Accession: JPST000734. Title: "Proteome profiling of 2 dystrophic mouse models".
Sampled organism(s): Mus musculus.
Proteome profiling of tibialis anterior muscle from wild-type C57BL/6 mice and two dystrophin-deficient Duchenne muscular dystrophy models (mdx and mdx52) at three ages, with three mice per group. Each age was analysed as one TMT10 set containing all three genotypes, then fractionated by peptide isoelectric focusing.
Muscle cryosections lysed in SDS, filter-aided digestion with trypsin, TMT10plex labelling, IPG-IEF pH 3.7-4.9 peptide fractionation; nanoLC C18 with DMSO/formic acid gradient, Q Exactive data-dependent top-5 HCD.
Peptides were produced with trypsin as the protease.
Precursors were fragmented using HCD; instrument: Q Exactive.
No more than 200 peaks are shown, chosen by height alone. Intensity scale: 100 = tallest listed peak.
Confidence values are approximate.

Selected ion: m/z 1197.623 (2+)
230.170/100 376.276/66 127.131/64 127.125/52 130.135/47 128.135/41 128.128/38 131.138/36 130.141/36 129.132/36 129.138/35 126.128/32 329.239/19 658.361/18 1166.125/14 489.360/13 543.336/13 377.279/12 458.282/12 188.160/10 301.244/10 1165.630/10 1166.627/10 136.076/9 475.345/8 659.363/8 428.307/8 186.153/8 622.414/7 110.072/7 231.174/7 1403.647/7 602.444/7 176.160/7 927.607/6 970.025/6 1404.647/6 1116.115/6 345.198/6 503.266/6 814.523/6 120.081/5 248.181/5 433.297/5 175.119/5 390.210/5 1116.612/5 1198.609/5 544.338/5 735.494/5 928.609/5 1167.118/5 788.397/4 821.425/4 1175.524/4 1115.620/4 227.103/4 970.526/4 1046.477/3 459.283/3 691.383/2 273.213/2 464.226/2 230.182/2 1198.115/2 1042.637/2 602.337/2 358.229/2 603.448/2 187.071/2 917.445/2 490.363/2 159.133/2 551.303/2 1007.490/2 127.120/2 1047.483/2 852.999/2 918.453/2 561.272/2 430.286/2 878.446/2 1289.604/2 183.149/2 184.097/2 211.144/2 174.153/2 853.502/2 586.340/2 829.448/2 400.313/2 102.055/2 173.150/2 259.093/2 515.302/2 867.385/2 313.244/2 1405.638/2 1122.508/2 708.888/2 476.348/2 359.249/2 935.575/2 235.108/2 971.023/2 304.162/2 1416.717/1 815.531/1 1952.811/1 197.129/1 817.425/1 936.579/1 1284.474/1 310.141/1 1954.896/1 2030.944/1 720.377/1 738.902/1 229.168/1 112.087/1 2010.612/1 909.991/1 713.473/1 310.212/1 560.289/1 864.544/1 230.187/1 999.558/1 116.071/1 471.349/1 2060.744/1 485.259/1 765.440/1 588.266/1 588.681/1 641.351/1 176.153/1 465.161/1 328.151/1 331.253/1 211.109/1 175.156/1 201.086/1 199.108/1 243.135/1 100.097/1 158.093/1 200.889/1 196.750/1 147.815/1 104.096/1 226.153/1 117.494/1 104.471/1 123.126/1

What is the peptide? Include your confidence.
[+229.1629]-K[+100.0160]GSGEEEEIDIM[+15.9949]ELLK[+229.1629]
Estimated probability: 90%

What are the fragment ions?
376.276: y1
489.360: y2
602.444: y3
458.282: b1
515.302: b2
602.337: b3
788.397: b5
917.445: b6
1046.477: b7
1175.524: b8
588.266: b8^2
1403.647: b10
359.249: y1-NH3
471.349: y2-H2O
713.473: y4-H2O
814.523: y5-CH4SO
927.607: y6-CH4SO
1042.637: y7-CH4SO
641.351: b4-H2O
430.286: a1
1165.630: p-CH4SO^2
102.055: E immonium
230.170: whole tag
126.128: reporter
127.120: reporter
127.125: reporter
127.131: reporter
128.128: reporter
128.135: reporter
129.132: reporter
129.138: reporter
130.135: reporter
130.141: reporter
131.138: reporter
231.174: whole tag 13C
377.279: y1 13C
459.283: b1 13C
490.363: y2 13C
603.448: y3 13C
815.531: y5-CH4SO 13C
918.453: b6 13C
928.609: y6-CH4SO 13C
1047.483: b7 13C
1166.125: p-CH4SO^2 13C
1166.627: p-CH4SO^2 13C2
1404.647: b10 13C
1405.638: b10 13C2

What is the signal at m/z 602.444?
At m/z 602.444 the ion is y3, which denotes the last 3 residues (LLK), charge 1+.

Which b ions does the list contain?
b1, b2, b3, b5, b6, b7, b8 and b10.